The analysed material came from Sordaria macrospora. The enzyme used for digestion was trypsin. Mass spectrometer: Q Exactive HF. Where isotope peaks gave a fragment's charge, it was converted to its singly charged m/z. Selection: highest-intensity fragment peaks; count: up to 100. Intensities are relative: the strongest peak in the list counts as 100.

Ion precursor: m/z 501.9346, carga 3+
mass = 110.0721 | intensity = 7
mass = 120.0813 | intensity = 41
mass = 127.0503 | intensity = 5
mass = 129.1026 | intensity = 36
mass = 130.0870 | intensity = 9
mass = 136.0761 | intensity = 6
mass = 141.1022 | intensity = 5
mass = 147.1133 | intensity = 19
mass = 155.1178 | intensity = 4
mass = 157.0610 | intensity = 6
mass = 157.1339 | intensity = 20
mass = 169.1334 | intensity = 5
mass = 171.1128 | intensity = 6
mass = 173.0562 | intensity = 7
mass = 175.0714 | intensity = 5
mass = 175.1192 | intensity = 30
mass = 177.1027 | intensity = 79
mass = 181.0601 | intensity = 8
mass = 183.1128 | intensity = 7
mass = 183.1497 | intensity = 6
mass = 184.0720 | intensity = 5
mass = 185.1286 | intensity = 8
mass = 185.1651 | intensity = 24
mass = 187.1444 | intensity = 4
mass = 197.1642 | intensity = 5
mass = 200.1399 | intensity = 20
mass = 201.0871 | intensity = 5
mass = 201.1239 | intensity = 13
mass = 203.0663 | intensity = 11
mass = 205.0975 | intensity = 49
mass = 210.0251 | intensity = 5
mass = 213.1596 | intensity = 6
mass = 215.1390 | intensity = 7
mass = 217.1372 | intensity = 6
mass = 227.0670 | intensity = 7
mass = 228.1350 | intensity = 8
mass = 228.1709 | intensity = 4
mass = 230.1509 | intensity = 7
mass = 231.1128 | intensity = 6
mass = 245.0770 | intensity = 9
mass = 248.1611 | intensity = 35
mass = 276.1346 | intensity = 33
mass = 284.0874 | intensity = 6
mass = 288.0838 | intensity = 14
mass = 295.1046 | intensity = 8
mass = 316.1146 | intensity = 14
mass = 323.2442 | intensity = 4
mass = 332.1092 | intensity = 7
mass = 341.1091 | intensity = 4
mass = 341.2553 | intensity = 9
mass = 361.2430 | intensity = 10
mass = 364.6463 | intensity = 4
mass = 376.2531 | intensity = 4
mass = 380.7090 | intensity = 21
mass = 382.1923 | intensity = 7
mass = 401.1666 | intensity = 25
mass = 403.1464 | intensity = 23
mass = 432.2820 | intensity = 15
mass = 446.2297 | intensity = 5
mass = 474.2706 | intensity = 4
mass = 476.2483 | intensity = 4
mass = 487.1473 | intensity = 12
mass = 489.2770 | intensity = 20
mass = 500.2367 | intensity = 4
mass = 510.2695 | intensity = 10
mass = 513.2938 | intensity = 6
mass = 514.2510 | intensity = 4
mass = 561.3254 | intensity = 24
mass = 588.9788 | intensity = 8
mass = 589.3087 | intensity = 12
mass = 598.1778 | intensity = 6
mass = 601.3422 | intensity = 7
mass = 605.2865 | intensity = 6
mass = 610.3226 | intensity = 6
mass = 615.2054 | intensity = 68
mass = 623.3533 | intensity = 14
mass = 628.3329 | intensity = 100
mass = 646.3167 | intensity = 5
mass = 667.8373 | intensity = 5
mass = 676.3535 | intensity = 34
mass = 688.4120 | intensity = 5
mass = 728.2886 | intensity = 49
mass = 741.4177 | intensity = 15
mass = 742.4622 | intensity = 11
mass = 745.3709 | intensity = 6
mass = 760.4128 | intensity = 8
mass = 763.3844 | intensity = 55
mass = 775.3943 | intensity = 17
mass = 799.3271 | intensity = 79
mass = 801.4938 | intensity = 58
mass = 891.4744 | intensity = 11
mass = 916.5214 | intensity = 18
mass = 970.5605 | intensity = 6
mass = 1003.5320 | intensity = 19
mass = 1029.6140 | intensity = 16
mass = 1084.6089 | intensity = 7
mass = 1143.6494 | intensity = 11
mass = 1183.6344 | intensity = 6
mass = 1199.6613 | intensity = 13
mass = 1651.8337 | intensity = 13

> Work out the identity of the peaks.
147.1133 (y1 +K), 248.1611 (y2 +T), 361.2430 (y3 +I), 432.2820 (y4 +A), 561.3254 (y5 +E), 676.3535 (y6 +D), 763.3844 (y7 +S), 382.1923 (y7++), 228.1709 (b2 +KV), 341.2553 (b3 +I), 628.3329 (b6 +GDD), 741.4177 (b7 +L), 129.1026 (y1-H2O), 130.0870 (y1-NH3), 230.1509 (y2-H2O), 745.3709 (y7-H2O), 323.2442 (b3-H2O), 610.3226 (b6-H2O), 288.0838 (internal-GDD), 316.1146 (internal-DEA), 332.1092 (internal-SDE), 401.1666 (internal-IGDD), 403.1464 (internal-SDEA)

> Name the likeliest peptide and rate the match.
KVIGDDLSDEAITK
Confidence: 99%